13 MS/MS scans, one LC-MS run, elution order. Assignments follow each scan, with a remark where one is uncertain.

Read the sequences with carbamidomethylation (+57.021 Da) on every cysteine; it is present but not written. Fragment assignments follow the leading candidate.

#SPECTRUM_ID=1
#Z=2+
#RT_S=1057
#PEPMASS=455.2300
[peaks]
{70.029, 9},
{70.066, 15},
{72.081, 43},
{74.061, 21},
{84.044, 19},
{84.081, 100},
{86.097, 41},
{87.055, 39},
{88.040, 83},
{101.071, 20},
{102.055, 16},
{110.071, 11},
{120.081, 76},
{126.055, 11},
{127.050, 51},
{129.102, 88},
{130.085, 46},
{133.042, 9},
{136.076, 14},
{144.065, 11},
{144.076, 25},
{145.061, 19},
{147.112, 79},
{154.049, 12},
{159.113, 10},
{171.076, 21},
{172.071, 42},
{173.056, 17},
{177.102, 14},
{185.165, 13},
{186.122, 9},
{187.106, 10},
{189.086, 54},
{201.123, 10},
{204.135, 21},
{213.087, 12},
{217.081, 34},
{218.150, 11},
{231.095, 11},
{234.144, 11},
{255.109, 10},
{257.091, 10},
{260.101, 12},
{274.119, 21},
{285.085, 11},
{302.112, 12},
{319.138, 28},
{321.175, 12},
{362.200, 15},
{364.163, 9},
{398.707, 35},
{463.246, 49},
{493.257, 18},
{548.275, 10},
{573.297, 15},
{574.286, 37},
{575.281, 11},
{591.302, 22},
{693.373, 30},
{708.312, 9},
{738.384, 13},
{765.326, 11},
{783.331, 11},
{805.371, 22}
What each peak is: 147.112 (y_1 +K) | 234.144 (y_2 +S) | 321.175 (y_3 +S) | 493.257 (y_5 +TA) | 693.373 (y_7 +SL) | 217.081 (b_2 +SE) | 129.102 (y_1-H2O) | 130.085 (y_1-NH3) | 189.086 (a_2) | 74.061 (immonium T) | 84.044 (immonium E-H2O) | 84.081 (immonium K-NH3) | 86.097 (immonium L/I) | 102.055 (immonium E)
Suggested sequence: SESLTASSK [0.99]

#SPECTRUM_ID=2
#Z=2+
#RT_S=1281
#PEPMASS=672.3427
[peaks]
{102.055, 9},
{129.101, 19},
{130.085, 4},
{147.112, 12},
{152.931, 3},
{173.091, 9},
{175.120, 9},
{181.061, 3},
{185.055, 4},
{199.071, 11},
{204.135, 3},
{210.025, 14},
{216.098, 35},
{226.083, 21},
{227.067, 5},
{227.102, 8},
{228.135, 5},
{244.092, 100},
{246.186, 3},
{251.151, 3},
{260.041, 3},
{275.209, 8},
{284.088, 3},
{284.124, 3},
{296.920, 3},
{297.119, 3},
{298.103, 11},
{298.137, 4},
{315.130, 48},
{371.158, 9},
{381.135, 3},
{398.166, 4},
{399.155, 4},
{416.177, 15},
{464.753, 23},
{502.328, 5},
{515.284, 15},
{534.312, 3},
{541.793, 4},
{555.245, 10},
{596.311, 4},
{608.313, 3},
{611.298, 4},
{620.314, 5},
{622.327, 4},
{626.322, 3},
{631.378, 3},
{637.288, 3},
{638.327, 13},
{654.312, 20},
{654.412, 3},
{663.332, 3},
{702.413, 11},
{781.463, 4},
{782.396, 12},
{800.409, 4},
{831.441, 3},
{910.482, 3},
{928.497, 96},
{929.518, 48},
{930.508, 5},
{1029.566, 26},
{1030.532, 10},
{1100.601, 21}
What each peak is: 147.112 (y_1 +K) | 275.209 (y_2 +K) | 502.328 (y_4 +QV) | 631.378 (y_5 +E) | 702.413 (y_6 +A) | 831.441 (y_7 +E) | 928.497 (y_8 +P) | 464.753 (y_8^2) | 1029.566 (y_9 +T) | 515.284 (y_9^2) | 1100.601 (y_10 +A) | 244.092 (b_2 +NE) | 315.130 (b_3 +A) | 416.177 (b_4 +T) | 129.101 (y_1-H2O) | 130.085 (y_1-NH3) | 910.482 (y_8-H2O) | 541.793 (y_10-H2O^2) | 226.083 (b_2-H2O) | 227.067 (b_2-NH3) | 297.119 (b_3-H2O) | 298.103 (b_3-NH3) | 398.166 (b_4-H2O) | 399.155 (b_4-NH3) | 216.098 (a_2) | 663.332 (precursor-H2O^2) | 173.091 (internal AT) | 227.102 (internal PE) | 228.135 (internal QV) | 298.137 (internal PEA) | 654.312 (internal PEAEQV) | 102.055 (immonium E)
Suggested sequence: NEATPEAEQVKK [0.99]

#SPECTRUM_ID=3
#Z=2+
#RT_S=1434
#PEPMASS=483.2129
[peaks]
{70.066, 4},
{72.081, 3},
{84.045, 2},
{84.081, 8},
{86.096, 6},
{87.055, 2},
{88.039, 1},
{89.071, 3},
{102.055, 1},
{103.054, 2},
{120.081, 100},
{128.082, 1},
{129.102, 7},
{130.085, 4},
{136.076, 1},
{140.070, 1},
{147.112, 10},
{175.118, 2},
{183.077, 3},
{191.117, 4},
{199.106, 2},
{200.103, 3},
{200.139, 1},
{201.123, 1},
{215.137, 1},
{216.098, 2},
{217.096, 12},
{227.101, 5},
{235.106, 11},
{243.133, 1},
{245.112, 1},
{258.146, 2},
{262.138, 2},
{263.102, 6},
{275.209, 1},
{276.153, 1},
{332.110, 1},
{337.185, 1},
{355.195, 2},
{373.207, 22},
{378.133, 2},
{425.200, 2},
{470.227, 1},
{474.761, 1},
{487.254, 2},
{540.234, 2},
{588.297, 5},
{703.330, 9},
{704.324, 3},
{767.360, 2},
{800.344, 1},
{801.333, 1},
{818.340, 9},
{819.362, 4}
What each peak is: 147.112 (y_1 +K) | 276.153 (y_2 +E) | 373.207 (y_3 +P) | 487.254 (y_4 +N) | 588.297 (y_5 +T) | 703.330 (y_6 +D) | 818.340 (y_7 +D) | 263.102 (b_2 +FD) | 378.133 (b_3 +D) | 129.102 (y_1-H2O) | 130.085 (y_1-NH3) | 258.146 (y_2-H2O) | 355.195 (y_3-H2O) | 470.227 (y_4-NH3) | 800.344 (y_7-H2O) | 801.333 (y_7-NH3) | 235.106 (a_2) | 199.106 (internal PE-CO) | 216.098 (internal TN) | 227.101 (internal PE) | 332.110 (internal DDT) | 70.066 (immonium P) | 84.045 (immonium E-H2O) | 84.081 (immonium K-NH3) | 87.055 (immonium N) | 88.039 (immonium D) | 102.055 (immonium E) | 120.081 (immonium F)
Suggested sequence: FDDTNPEK [0.99]

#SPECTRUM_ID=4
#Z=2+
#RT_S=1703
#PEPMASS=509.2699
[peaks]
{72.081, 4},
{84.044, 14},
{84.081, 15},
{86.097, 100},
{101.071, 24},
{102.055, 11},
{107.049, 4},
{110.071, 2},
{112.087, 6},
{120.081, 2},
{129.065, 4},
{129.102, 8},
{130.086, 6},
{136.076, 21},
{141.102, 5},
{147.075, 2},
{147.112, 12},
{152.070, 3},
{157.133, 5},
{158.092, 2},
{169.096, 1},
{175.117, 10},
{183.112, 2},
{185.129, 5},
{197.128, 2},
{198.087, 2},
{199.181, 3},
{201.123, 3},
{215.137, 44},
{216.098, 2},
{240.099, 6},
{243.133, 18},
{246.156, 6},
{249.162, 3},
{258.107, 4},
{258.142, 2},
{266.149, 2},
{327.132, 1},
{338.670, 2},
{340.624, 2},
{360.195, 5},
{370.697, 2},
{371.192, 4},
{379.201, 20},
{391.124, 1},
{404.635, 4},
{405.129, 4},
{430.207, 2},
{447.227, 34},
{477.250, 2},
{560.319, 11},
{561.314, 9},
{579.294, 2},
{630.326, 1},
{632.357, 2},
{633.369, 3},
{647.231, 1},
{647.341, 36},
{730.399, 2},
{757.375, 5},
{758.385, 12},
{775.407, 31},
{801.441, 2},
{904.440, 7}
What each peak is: 175.117 (y_1 +R) | 246.156 (y_2 +A) | 360.195 (y_3 +N) | 447.227 (y_4 +S) | 560.319 (y_5 +L) | 647.341 (y_6 +S) | 775.407 (y_7 +Q) | 904.440 (y_8 +E) | 243.133 (b_2 +LE) | 371.192 (b_3 +Q) | 158.092 (y_1-NH3) | 430.207 (y_4-NH3) | 630.326 (y_6-NH3) | 758.385 (y_7-NH3) | 379.201 (y_7-H2O^2) | 215.137 (a_2) | 183.112 (internal SL-H2O) | 198.087 (internal QS-H2O) | 201.123 (internal SL) | 216.098 (internal QS) | 258.107 (internal EQ) | 84.044 (immonium E-H2O) | 86.097 (immonium L/I) | 101.071 (immonium Q) | 102.055 (immonium E) | 112.087 (immonium R-NH3)
Suggested sequence: LEQSLSNAR [0.99]

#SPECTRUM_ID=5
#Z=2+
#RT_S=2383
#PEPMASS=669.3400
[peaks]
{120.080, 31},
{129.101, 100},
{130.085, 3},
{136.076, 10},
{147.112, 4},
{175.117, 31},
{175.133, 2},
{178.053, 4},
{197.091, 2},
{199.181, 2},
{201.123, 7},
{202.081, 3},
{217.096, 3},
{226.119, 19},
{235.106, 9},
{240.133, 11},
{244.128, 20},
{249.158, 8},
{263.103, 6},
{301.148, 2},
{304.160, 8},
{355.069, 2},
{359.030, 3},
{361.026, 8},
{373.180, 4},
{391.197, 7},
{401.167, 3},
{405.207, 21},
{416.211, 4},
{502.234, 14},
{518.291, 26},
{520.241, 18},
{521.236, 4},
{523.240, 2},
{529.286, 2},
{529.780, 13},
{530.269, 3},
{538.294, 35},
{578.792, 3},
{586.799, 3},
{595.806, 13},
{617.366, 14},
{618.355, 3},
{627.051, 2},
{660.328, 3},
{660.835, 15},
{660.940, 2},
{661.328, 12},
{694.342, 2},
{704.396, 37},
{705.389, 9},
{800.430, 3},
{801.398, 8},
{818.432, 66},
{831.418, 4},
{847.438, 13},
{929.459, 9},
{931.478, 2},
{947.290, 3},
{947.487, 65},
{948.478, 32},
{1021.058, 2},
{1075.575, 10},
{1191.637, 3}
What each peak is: 175.117 (y_1 +R) | 304.160 (y_2 +E) | 405.207 (y_3 +T) | 518.291 (y_4 +L) | 617.366 (y_5 +V) | 704.396 (y_6 +S) | 818.432 (y_7 +N) | 947.487 (y_8 +E) | 1075.575 (y_9 +K) | 538.294 (y_9^2) | 595.806 (y_10^2 +D) | 263.103 (b_2 +FD) | 391.197 (b_3 +K) | 520.241 (b_4 +E) | 800.430 (y_7-H2O) | 801.398 (y_7-NH3) | 929.459 (y_8-H2O) | 529.286 (y_9-H2O^2) | 529.780 (y_9-NH3^2) | 586.799 (y_10-H2O^2) | 373.180 (b_3-H2O) | 502.234 (b_4-H2O) | 235.106 (a_2) | 660.328 (precursor-H2O^2) | 660.835 (precursor-NH3^2) | 202.081 (internal NS) | 244.128 (internal DK) | 301.148 (internal NSV) | 120.080 (immonium F)
Suggested sequence: FDKENSVLTER [0.99]

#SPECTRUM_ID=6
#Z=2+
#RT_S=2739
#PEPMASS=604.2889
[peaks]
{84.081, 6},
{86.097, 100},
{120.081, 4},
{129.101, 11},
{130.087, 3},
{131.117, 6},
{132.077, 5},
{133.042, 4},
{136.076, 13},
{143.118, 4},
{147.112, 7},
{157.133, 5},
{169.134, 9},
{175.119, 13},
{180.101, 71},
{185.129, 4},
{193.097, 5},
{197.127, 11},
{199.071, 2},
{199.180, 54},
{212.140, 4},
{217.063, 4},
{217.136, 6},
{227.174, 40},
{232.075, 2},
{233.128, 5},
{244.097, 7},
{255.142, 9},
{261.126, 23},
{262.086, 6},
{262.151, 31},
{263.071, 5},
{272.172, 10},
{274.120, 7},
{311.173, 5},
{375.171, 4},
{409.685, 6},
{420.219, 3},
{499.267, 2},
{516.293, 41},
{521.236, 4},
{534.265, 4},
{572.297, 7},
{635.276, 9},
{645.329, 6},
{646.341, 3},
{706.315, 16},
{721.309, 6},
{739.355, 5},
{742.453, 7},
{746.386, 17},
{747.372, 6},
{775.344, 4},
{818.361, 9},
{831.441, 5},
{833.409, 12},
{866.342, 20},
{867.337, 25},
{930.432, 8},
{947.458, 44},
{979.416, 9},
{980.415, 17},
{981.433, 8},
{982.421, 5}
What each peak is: 175.119 (y_1 +R) | 272.172 (y_2 +P) | 516.293 (y_4 +PF) | 645.329 (y_5 +E) | 746.386 (y_6 +T) | 833.409 (y_7 +S) | 947.458 (y_8 +N) | 261.126 (b_2 +LM[Oxidation]) | 375.171 (b_3 +N) | 255.142 (y_2-NH3) | 499.267 (y_4-NH3) | 930.432 (y_8-NH3) | 197.127 (b_2-CH4SO) | 311.173 (b_3-CH4SO) | 233.128 (a_2) | 572.297 (precursor-CH4SO^2) | 86.097 (immonium L/I) | 120.081 (immonium F)
Suggested sequence: LM[Oxidation]NSTEPFPR [0.99]

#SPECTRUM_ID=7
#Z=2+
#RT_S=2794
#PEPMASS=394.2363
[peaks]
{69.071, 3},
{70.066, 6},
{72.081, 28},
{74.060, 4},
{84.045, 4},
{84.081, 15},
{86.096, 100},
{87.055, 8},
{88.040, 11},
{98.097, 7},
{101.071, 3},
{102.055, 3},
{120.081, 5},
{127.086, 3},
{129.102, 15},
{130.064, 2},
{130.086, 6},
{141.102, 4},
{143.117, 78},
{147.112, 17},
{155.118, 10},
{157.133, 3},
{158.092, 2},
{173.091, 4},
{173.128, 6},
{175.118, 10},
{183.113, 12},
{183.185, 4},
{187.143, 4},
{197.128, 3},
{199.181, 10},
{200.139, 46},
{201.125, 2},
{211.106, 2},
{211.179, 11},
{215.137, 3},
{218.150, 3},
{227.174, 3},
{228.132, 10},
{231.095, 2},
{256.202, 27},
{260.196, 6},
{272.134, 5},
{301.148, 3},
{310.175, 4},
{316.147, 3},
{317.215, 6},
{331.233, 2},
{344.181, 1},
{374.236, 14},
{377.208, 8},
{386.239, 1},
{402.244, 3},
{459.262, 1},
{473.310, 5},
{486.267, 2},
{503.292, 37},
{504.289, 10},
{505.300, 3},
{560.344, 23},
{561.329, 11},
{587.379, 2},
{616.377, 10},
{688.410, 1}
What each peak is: 147.112 (y_1 +K) | 260.196 (y_2 +L) | 317.215 (y_3 +G) | 374.236 (y_4 +G) | 473.310 (y_5 +V) | 560.344 (y_6 +S) | 228.132 (b_2 +NL) | 129.102 (y_1-H2O) | 130.086 (y_1-NH3) | 211.106 (b_2-NH3) | 87.055 (a_1) | 200.139 (a_2) | 301.148 (internal SVGG) | 72.081 (immonium V) | 84.081 (immonium K-NH3) | 86.096 (immonium L/I)
Suggested sequence: NLSVGGLK [0.99]

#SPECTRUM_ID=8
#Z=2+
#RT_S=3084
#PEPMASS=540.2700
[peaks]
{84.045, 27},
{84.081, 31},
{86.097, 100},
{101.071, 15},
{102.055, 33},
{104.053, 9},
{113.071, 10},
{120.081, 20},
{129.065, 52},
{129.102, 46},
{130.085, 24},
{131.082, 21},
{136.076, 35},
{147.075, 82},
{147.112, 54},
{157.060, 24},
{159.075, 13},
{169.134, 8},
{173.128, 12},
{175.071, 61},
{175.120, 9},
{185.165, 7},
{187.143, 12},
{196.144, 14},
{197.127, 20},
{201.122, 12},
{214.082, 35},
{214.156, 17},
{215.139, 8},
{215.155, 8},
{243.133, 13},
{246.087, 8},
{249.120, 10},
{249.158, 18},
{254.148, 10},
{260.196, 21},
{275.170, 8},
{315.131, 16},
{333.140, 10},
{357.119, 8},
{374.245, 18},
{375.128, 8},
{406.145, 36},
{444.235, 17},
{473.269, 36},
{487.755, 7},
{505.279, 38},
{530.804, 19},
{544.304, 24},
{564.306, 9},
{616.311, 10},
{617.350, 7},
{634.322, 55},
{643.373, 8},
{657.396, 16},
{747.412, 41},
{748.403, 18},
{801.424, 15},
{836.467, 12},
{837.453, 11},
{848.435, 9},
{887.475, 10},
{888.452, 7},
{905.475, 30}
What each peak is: 147.112 (y_1 +K) | 260.196 (y_2 +L) | 505.279 (y_4 +MN) | 634.322 (y_5 +E) | 747.412 (y_6 +L) | 905.475 (y_8 +GT) | 175.071 (b_2 +SS) | 333.140 (b_4 +GT) | 129.102 (y_1-H2O) | 130.085 (y_1-NH3) | 616.311 (y_5-H2O) | 888.452 (y_8-NH3) | 444.235 (y_8-H2O^2) | 487.755 (y_9-H2O^2) | 157.060 (b_2-H2O) | 214.082 (b_3-H2O) | 315.131 (b_4-H2O) | 147.075 (a_2) | 131.082 (internal GT-CO) | 159.075 (internal GT) | 187.143 (internal TL-CO) | 197.127 (internal TL-H2O) | 215.139 (internal TL) | 243.133 (internal LE) | 84.045 (immonium E-H2O) | 84.081 (immonium K-NH3) | 86.097 (immonium L/I) | 102.055 (immonium E) | 104.053 (immonium M)
Suggested sequence: SSGTLEMNLK [0.99]

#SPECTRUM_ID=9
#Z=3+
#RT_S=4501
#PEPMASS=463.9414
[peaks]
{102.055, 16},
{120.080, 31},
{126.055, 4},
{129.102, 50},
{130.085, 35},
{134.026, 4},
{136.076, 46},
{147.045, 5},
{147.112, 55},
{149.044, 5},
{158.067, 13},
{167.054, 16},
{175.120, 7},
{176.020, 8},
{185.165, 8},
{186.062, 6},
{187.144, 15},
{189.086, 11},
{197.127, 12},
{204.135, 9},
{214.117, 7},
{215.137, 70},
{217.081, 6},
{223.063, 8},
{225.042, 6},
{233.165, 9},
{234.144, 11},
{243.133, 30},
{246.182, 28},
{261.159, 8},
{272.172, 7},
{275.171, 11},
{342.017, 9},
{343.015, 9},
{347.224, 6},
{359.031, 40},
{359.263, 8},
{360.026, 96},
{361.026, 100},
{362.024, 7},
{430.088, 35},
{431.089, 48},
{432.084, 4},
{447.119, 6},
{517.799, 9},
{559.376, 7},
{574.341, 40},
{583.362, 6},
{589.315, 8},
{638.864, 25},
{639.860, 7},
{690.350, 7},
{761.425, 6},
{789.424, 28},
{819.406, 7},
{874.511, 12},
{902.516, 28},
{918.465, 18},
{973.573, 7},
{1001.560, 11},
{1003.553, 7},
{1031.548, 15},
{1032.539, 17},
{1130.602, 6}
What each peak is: 147.112 (y_1 +K) | 246.182 (y_2 +V) | 359.263 (y_3 +L) | 559.376 (y_5 +TV) | 517.799 (y_9^2) | 574.341 (y_10^2 +L) | 638.864 (y_11^2 +E) | 243.133 (b_2 +LE) | 1031.548 (b_9) | 129.102 (y_1-H2O) | 130.085 (y_1-NH3) | 215.137 (a_2) | 1003.553 (a_9) | 102.055 (immonium E) | 120.080 (immonium F)
Suggested sequence: LELFRGDTVLVK [0.95]

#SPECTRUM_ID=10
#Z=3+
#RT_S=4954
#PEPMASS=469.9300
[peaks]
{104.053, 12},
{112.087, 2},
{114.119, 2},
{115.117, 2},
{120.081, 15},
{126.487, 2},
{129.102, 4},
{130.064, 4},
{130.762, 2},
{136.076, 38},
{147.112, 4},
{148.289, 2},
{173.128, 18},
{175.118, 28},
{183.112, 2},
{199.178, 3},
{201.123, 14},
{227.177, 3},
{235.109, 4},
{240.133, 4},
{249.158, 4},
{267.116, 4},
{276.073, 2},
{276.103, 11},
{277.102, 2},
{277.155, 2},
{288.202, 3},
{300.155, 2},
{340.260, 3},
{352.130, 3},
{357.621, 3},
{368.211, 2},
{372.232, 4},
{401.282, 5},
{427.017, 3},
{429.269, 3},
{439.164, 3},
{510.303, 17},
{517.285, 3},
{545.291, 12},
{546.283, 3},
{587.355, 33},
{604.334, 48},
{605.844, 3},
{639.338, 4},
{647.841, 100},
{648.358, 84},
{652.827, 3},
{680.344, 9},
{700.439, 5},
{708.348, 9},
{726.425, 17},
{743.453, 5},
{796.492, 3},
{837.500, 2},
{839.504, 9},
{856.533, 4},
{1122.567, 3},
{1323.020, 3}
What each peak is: -
Suggested sequence: unknown

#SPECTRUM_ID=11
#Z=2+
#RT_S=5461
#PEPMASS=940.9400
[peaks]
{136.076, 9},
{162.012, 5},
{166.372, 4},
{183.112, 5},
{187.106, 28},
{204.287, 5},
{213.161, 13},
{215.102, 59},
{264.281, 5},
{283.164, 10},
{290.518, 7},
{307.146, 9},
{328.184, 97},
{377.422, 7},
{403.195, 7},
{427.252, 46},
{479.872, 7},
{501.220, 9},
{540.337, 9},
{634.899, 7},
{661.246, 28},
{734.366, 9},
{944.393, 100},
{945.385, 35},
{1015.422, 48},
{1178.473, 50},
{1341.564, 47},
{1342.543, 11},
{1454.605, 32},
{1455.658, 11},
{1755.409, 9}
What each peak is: 307.146 (y_2 +CK) | 501.220 (y_4 +GH) | 661.246 (y_5 +C) | 944.393 (y_7 +PW) | 1015.422 (y_8 +A) | 1178.473 (y_9 +Y) | 1341.564 (y_10 +Y) | 215.102 (b_2 +DV) | 328.184 (b_3 +L) | 427.252 (b_4 +V) | 540.337 (b_5 +L) | 187.106 (a_2) | 213.161 (internal VL) | 136.076 (immonium Y)
Suggested sequence: DVLVLYYAPWCGHCK [0.99]

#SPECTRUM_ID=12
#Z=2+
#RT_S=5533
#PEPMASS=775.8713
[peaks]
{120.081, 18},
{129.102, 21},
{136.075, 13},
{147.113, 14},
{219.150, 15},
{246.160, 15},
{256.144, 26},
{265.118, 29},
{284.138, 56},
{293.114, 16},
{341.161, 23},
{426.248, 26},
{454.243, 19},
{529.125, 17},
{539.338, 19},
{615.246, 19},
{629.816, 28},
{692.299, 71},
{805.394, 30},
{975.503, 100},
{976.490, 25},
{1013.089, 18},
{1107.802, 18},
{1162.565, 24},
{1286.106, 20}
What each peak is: 147.113 (y_1 +K) | 692.299 (y_6) | 805.394 (y_7 +I) | 975.503 (y_9 +GI) | 629.816 (y_11^2 +PW) | 293.114 (b_2 +EY) | 129.102 (y_1-H2O) | 615.246 (b_5-H2O) | 265.118 (a_2) | 256.144 (internal PW-CO) | 284.138 (internal PW) | 341.161 (internal PWG) | 454.243 (internal PWGI) | 136.075 (immonium Y)
Suggested sequence: EYPWGIISIDDDK [0.90]

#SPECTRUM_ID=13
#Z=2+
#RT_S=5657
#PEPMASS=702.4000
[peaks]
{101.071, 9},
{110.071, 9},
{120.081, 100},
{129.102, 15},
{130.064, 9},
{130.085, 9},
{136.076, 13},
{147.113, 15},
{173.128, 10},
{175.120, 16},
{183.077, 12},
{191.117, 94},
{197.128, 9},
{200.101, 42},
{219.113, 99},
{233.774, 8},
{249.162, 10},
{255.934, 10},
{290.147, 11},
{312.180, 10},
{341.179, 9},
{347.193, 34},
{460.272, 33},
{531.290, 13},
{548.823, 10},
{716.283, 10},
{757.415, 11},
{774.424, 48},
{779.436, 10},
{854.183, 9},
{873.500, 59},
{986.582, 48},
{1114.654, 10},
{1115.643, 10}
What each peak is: 147.113 (y_1 +K) | 347.193 (y_3 +AE) | 460.272 (y_4 +L) | 774.424 (y_7 +NTV) | 873.500 (y_8 +V) | 986.582 (y_9 +L) | 1114.654 (y_10 +Q) | 219.113 (b_2 +AF) | 290.147 (b_3 +A) | 531.290 (b_5 +QL) | 129.102 (y_1-H2O) | 130.085 (y_1-NH3) | 757.415 (y_7-NH3) | 548.823 (y_10-H2O^2) | 191.117 (a_2) | 200.101 (internal AQ) | 101.071 (immonium Q) | 120.081 (immonium F)
Suggested sequence: AFAQLVNTVLAEK [0.99]

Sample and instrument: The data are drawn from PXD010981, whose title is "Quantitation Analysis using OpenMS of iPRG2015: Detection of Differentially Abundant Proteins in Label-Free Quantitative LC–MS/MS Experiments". The material is from Saccharomyces cerevisiae. Benchmark study testing how statistical analysis affects the detection of differentially abundant proteins in label-free LC-MS/MS. Four samples with a constant yeast tryptic digest background were spiked with six proteins at different known amounts, and each sample was analysed in three acquisitions. This project holds the OpenMS analysis exported to mzTab. Conditions of this sample: strain: S288c (ATCC 204508); material: tryptic digest of whole cells with spiked-in protein digests; spike-in mixture: sample 1. Proteins were cut into peptides with trypsin. Instrument used: Q Exactive. Fragmentation used: HCD.